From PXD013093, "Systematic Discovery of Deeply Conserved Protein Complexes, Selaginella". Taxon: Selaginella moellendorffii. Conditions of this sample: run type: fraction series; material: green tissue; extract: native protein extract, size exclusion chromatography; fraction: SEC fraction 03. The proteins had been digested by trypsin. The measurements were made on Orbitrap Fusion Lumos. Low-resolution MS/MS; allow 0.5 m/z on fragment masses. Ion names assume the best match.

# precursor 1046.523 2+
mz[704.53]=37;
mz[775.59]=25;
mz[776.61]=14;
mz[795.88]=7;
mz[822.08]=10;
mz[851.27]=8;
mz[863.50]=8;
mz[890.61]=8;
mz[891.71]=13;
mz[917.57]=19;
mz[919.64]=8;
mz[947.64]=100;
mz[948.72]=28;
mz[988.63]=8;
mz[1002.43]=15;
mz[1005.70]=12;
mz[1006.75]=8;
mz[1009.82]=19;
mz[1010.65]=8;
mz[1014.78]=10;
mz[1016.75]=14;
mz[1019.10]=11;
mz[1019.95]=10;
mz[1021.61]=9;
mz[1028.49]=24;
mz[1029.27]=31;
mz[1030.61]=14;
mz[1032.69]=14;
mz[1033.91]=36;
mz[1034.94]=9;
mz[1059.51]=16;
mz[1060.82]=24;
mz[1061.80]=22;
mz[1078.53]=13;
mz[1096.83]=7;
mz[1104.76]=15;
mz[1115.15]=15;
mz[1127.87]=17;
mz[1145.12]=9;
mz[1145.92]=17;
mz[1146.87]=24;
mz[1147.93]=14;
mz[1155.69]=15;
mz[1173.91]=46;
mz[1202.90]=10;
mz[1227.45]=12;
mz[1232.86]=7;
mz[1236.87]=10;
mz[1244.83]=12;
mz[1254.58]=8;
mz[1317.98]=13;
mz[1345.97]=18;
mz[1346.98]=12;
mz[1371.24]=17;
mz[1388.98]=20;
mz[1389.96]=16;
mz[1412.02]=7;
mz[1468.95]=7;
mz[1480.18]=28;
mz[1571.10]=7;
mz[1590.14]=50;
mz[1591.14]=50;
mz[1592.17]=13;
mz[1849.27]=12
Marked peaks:
y6	704.53
y7	775.59
y8	890.61
y9	947.64
y10	1060.82
y11	1173.91
y12	1244.83
y13	1345.97
y15	1590.14
y15++	795.88
b8	919.64
b9	1032.69
b10	1145.92
b11	1202.90
b12	1317.98
b13	1388.98
b17	1849.27
b9-H2O	1014.78
b10-H2O	1127.87
b14-NH3	1468.95
a8	891.71
y7 13C	776.61
y9 13C	948.72
y13 13C	1346.98
b13 13C	1389.96
y15 13C	1591.14
Candidate peptides:
1. GVW[Dioxidation]QPFTALLGDAPDTFPK, probability 0.85
Modified residues: dioxidation on W3
Molecular formula: C98H142N22O29
Theoretical neutral mass: 2091.0313 Da
Order taken from the database: G1-Q4, P5-F6, P14-F17, P18-K19